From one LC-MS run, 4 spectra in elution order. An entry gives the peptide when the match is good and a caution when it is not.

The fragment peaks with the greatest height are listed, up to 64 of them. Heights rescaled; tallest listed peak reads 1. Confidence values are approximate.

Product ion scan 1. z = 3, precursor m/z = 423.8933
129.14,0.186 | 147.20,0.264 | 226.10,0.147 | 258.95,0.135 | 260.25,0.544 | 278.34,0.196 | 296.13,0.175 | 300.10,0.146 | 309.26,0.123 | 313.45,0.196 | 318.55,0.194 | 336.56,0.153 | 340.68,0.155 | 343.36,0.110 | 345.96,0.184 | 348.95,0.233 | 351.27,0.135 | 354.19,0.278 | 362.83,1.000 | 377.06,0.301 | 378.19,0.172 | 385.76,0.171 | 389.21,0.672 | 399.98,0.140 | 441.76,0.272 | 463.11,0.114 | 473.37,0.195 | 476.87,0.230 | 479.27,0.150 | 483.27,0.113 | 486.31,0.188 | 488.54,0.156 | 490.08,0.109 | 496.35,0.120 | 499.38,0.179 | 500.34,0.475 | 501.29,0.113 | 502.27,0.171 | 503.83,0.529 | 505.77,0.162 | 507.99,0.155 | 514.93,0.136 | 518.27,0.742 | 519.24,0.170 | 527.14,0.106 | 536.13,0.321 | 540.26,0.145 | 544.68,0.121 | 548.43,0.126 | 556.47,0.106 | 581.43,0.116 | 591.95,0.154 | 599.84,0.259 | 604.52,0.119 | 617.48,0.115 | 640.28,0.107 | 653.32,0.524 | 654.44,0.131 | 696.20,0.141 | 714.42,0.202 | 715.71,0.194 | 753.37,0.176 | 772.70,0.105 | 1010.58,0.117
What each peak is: 518.27 y4, 389.21 y3, 260.25 y2, 653.32 b6, 500.34 y4-18, 536.13 y9(2+), 377.06 b7(2+), 147.20 y1, 599.84 y10(2+), 714.42 y6, 129.14 y1-18, 519.24 y4 13C, 505.77 b9(2+), 479.27 y8(2+), 654.44 b6 13C, 309.26 y5(2+), 1010.58 b9, 617.48 y5
Interpretation: AKIDQN[Ammonia-loss]VEELK (highly likely, 90%)
Precursor error: -2.5 ppm; Share of listed intensity explained: 39%; Bonds covered: 9 of 10; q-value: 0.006

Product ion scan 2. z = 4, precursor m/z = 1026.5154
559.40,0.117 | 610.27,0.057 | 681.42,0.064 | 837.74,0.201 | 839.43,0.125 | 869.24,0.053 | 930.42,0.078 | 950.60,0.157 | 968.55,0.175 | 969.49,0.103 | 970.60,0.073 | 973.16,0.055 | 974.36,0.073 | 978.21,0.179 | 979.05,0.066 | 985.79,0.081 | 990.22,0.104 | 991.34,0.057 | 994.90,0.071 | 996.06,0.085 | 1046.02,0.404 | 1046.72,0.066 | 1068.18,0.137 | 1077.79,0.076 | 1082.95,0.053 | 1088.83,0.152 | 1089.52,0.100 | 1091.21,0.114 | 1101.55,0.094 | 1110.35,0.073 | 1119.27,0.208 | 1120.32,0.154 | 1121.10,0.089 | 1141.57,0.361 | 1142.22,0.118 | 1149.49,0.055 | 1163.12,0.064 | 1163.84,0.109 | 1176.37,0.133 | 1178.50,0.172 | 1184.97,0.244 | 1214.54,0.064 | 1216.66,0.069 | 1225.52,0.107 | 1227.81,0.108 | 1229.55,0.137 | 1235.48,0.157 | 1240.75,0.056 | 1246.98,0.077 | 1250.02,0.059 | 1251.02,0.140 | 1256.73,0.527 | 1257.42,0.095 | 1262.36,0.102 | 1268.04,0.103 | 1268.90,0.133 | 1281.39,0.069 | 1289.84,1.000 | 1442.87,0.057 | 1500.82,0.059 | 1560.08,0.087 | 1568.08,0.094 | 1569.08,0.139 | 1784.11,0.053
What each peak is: 1289.84 y25(2+), 1256.73 y36(3+), 1046.02 y30(3+), 1141.57 y33(3+), 1184.97 y34(3+), 968.55 b9, 1229.55 b36(3+), 1176.37 y23(2+) or b11-18, 839.43 b8, 1091.21 y21(2+), 1227.81 y35(3+), 1225.52 y24(2+), 969.49 b9 13C, 1216.66 y24-18(2+), 681.42 b6, 610.27 y11(2+), 1442.87 b28(2+), 1149.49 b22-18(2+)
Interpretation: VHVSEEGTEPEAM[Oxidation]LQVLGPKPALPAGTEDTAKEDAAN[Deamidated]RK (less likely, 30%) or VHVSEEGTEPEAM[Oxidation]LQVLGPKPALPAGTEDTAKEDAANRK at M+1 (less likely, 10%) or VHVSEEGTEPEAM[Oxidation]LQVLGPKPALPAGTEDTAKEDAANR[Deamidated]K (less likely, 5%)

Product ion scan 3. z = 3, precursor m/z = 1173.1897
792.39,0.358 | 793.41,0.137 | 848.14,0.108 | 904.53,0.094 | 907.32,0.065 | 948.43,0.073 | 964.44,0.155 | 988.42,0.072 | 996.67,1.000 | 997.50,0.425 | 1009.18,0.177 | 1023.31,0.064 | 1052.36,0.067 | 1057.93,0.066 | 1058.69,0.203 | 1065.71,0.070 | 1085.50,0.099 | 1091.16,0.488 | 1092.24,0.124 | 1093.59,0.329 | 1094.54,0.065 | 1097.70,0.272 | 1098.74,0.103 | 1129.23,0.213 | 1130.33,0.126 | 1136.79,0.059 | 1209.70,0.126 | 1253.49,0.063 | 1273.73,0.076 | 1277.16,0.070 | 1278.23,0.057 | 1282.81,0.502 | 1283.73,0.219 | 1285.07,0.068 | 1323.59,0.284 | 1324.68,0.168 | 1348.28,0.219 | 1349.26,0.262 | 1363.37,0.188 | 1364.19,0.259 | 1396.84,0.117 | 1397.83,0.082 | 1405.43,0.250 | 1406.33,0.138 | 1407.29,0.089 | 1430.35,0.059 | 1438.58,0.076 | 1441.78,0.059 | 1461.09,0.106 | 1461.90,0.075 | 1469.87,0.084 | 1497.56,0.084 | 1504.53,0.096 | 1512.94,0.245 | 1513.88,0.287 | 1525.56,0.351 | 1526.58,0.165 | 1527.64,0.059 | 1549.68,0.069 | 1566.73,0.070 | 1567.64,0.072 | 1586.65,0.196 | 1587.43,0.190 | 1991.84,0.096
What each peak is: 996.67 y19(2+), 1282.81 y24(2+), 1091.16 y30(3+), 792.39 y8, 1093.59 y21(2+), 1513.88 b28(2+), 1323.59 y13, 1405.43 y26(2+), 1348.28 y25(2+), 1129.23 y22(2+), 1586.65 y29(2+), 1363.37 b24(2+), 1009.18 y28(3+), 1324.68 y13 13C, 964.44 y10, 793.41 y8 13C, 1396.84 y26-18(2+), 848.14 y16(2+), 1991.84 y19, 904.53 y17(2+), 1469.87 y27(2+), 1273.73 y24-18(2+), 1438.58 y14, 948.43 y18(2+), 1567.64 y15 13C, 1566.73 y15, 1549.68 y15-17, 907.32 y9
Interpretation: MDVFSQN[Deamidated]MFC[Carbamidomethyl]AGHPSLKQDAC[Carbamidomethyl]QGDSGGVFAVR (less likely, 30%) or MDVFSQNMFC[Carbamidomethyl]AGHPSLKQDAC[Carbamidomethyl]QGDSGGVFAVR at M+1 (less likely, 20%) or MDVFSQNMFC[Carbamidomethyl]AGHPSLKQ[Deamidated]DAC[Carbamidomethyl]QGDSGGVFAVR (less likely, 20%) or MDVFSQNMFC[Carbamidomethyl]AGHPSLKQDAC[Carbamidomethyl]Q[Deamidated]GDSGGVFAVR (less likely, 10%)

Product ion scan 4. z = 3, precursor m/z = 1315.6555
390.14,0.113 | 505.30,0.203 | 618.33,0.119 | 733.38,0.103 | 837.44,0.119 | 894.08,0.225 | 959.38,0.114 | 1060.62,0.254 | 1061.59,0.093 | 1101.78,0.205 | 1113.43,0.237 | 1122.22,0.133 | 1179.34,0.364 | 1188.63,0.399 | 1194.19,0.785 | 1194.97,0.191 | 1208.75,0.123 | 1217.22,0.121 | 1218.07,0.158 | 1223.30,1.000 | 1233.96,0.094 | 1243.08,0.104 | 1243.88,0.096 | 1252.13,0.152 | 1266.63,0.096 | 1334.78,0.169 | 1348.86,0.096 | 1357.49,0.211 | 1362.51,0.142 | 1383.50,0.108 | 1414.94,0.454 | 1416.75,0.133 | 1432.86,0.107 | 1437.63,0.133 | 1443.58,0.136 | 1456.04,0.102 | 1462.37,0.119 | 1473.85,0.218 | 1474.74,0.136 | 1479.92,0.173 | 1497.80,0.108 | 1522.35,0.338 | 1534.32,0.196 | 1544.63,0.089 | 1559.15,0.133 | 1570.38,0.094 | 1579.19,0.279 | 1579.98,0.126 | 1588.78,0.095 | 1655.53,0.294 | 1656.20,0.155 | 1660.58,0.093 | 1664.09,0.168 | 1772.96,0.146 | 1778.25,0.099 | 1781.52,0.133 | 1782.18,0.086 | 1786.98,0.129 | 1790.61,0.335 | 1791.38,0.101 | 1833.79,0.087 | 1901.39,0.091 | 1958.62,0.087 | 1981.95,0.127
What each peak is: 1223.30 y32(3+), 1194.19 y31(3+), 1414.94 y25(2+), 1188.63 y10, 1179.34 y21(2+), 1790.61 y31(2+), 1655.53 b29-18(2+), 1579.19 y28(2+), 1060.62 y9, 894.08 y16(2+), 1473.85 y13, 1357.49 y24(2+), 505.30 y4, 1474.74 y13 13C, 1443.58 b25(2+) or b12-17, 1416.75 y12, 1781.52 y31-18(2+), 1786.98 y16, 1462.37 y26-18(2+), 837.44 y15(2+), 618.33 y5, 959.38 y8, 390.14 y3, 1243.08 y22(2+), 733.38 y6, 1778.25 b31(2+), 1588.78 b13, 1660.58 y29(2+), 1061.59 y9 13C, 1833.79 y32(2+)
Interpretation: N[Deamidated]YSPYYNTIDDLKDQIVDLTVGNNKTLLDIDNTR (about even, 45%) or NYSPYYNTIDDLKDQ[Deamidated]IVDLTVGNNKTLLDIDNTR (less likely, 15%) or NYSPYYN[Deamidated]TIDDLKDQIVDLTVGNNKTLLDIDNTR (less likely, 15%) or NYSPYYNTIDDLKDQIVDLTVGNNKTLLDIDNTR at M+1 (less likely, 5%)

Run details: Sample species: Homo sapiens. Sample details: material: blood plasma, immunodepleted of 14 abundant proteins. Digestion enzyme: trypsin. Instrument used: LTQ Orbitrap Elite. Fragmentation used: CID. MS2 resolution: low (0.5 m/z tolerance).